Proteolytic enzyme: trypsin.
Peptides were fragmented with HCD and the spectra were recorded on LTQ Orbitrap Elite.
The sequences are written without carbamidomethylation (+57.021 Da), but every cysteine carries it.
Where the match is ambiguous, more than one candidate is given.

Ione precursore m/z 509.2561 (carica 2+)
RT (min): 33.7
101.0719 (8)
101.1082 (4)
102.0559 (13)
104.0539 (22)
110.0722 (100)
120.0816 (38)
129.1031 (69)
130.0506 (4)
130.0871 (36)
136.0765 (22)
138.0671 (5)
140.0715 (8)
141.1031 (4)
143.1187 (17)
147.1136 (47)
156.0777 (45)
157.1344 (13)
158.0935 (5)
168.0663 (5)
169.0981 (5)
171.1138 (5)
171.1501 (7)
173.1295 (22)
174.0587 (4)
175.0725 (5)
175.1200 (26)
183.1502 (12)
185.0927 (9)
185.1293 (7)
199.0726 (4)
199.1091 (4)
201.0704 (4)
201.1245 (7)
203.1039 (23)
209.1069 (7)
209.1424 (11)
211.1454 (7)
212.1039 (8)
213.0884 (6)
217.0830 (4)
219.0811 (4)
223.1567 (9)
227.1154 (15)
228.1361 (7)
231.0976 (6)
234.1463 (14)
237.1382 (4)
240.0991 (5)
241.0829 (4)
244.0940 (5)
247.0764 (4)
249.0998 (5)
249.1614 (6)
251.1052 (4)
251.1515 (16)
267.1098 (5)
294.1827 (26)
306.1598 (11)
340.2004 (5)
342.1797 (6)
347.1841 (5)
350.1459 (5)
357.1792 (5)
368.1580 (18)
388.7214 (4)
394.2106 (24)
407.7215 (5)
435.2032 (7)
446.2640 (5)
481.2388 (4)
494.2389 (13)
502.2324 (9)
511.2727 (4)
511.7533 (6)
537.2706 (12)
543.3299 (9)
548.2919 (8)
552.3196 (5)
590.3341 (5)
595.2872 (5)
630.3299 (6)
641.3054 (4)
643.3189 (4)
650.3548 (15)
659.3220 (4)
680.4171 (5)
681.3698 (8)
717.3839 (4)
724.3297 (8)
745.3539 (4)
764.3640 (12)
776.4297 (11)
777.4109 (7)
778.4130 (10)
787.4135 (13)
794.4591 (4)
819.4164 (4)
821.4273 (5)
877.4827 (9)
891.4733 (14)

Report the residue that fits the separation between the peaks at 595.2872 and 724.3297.
Taking the difference yields 129.0425, in agreement with glutamate (E), residue mass 129.0426.

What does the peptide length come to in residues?
Peptide length = 8 residues.

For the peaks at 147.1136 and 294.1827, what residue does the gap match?
Between the peaks lies a gap of 147.0691, matching phenylalanine (F), for which the residue mass is 147.0684.

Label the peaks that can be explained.
m/z 147.1136: y1
m/z 294.1827: y2
m/z 537.2706: y4
m/z 650.3548: y5
m/z 787.4135: y6
m/z 394.2106: y6^2+
m/z 231.0976: b2
m/z 368.1580: b3
m/z 481.2388: b4
m/z 595.2872: b5
m/z 724.3297: b6
m/z 129.1031: y1-H2O
m/z 130.0871: y1-NH3
m/z 213.0884: b2-H2O
m/z 350.1459: b3-H2O
m/z 203.1039: a2
m/z 357.1792: internal-LNE
m/z 494.2389: internal-EHLN
m/z 101.1082: K immonium
m/z 102.0559: E immonium
m/z 110.0722: H immonium
m/z 120.0816: F immonium

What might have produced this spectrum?
TEHLNEFK (very strong)